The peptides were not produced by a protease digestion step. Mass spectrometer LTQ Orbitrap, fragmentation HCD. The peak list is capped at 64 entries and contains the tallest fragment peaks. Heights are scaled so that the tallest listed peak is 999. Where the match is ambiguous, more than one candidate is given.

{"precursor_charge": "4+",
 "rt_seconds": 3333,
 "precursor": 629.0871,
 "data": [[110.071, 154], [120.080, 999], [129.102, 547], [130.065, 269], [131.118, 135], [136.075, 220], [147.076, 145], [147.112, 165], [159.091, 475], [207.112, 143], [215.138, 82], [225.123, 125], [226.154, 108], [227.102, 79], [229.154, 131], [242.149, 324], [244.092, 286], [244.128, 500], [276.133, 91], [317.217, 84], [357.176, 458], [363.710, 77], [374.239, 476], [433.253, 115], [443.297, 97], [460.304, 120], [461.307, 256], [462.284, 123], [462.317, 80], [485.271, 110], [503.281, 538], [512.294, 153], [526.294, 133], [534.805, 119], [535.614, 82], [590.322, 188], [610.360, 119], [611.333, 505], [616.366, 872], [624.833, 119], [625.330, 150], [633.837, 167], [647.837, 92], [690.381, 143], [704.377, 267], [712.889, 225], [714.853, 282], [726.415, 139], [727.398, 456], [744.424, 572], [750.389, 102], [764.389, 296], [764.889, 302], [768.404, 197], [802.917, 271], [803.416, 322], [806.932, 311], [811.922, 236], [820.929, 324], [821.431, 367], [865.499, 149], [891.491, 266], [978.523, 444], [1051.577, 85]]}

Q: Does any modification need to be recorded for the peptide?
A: Negative.

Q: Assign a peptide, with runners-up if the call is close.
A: IQDPKGNRIAQWQSFQLEGGLK - firm

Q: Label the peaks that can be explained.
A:
120.080 imm. F
129.102 y1-H2O
147.112 y1
159.091 imm. W
225.123 b2-NH3
226.154 PK internal
242.149 b2
244.092 QD internal
276.133 FQ internal
317.217 y3
357.176 b3
363.710 y7-H2O^2
374.239 y4
485.271 y5-H2O
503.281 y5
611.333 b11^2
616.366 y6
624.833 precursor-NH3^4
704.377 b12^2
726.415 y7-H2O
727.398 y7-NH3
744.424 y7
768.404 b13^2
802.917 y14^2
803.416 y14^2 M+1
811.922 b14^2
891.491 y8
978.523 y9

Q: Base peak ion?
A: Ion: imm. F. m/z: 120.080. Corresponds to the immonium ion of phenylalanine.

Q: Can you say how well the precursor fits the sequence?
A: Calculated m/z: 629.0869; error: +0.3 ppm.